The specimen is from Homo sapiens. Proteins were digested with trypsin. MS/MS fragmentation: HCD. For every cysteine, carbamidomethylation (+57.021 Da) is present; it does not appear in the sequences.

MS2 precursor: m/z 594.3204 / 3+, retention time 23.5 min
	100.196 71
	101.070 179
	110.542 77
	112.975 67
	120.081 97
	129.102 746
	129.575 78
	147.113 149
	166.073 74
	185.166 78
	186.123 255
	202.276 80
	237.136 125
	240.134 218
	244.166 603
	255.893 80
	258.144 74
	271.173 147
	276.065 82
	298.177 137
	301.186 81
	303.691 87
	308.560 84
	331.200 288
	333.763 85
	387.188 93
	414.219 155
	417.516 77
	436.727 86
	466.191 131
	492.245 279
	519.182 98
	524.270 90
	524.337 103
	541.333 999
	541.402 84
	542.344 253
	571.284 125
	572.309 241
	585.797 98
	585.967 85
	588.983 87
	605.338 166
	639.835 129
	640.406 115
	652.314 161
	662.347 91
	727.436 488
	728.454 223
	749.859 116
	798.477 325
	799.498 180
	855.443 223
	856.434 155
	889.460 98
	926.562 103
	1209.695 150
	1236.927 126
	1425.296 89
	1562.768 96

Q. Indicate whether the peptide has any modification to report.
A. None to report.

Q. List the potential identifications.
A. GKEKEPGEQASVPLSPK
Chance of being right: 0.99

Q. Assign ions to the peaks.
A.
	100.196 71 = unknown
	101.070 179 = Imm-Q
	110.542 77 = unknown
	112.975 67 = unknown
	120.081 97 = unknown
	129.102 746 = y1-H2O
	129.575 78 = unknown
	147.113 149 = y1
	166.073 74 = unknown
	185.166 78 = unknown
	186.123 255 = b2
	202.276 80 = unknown
	237.136 125 = unknown
	240.134 218 = int KE-H2O
	244.166 603 = y2
	255.893 80 = unknown
	258.144 74 = int KE
	271.173 147 = y5 2+
	276.065 82 = unknown
	298.177 137 = int PLS
	301.186 81 = unknown
	303.691 87 = unknown
	308.560 84 = unknown
	331.200 288 = y3
	333.763 85 = unknown
	387.188 93 = int EKE
	414.219 155 = unknown
	417.516 77 = unknown
	436.727 86 = unknown
	466.191 131 = unknown
	492.245 279 = b9 2+
	519.182 98 = unknown
	524.270 90 = unknown
	524.337 103 = unknown
	541.333 999 = y5
	541.402 84 = unknown
	542.344 253 = unknown
	571.284 125 = b11 2+
	572.309 241 = b5
	585.797 98 = unknown
	585.967 85 = unknown
	588.983 87 = unknown
	605.338 166 = y12 2+
	639.835 129 = unknown
	640.406 115 = y6
	652.314 161 = unknown
	662.347 91 = unknown
	727.436 488 = y7
	728.454 223 = unknown
	749.859 116 = unknown
	798.477 325 = y8
	799.498 180 = unknown
	855.443 223 = unknown
	856.434 155 = unknown
	889.460 98 = unknown
	926.562 103 = unknown
	1209.695 150 = unknown
	1236.927 126 = unknown
	1425.296 89 = unknown
	1562.768 96 = unknown